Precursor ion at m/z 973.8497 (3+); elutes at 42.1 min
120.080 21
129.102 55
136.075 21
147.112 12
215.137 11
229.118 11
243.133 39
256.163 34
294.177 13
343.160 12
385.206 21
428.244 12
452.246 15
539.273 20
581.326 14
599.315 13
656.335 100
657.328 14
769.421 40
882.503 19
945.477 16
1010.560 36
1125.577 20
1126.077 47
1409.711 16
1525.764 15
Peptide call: AALEATLGAVEGALKDGDQVQLIGFGTFK
How sure: fairly confident, 90%
Modifications: none
Elemental formula: C131H211N33O42
Error: -4.0 ppm
Share of listed intensity explained: 85%
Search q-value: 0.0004
Neutral mass: 2918.527 Da
Peak identities: y1+ = 147.112; y2+ = 294.177; y4+ = 452.246; y5+ = 599.315; y6+ = 656.335; y7+ = 769.421; y8+ = 882.503; y9+ = 1010.560; y22++ = 1125.577; b3+ = 256.163; b4+ = 385.206; y1-H2O+ = 129.102; b6-H2O+ = 539.273; internal TL = 215.137; internal VE = 229.118; internal LE = 243.133; internal DQV = 343.160; internal ALKD = 428.244; F immonium = 120.080; y22++ M+1 = 1126.077

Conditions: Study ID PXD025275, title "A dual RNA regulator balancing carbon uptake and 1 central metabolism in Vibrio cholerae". The sample comes from Vibrio cholerae O1 biovar El Tor str. N16961. The sample: material: cell lysate immunoprecipitate; genotype: wild type with SPA-tagged vcdP over-expression plasmid; treatment: anti-FLAG pull-down; medium: LB; time: mid-log phase. Digestion: trypsin. Mass spectrometer: Q Exactive Plus. Fragmentation method: HCD.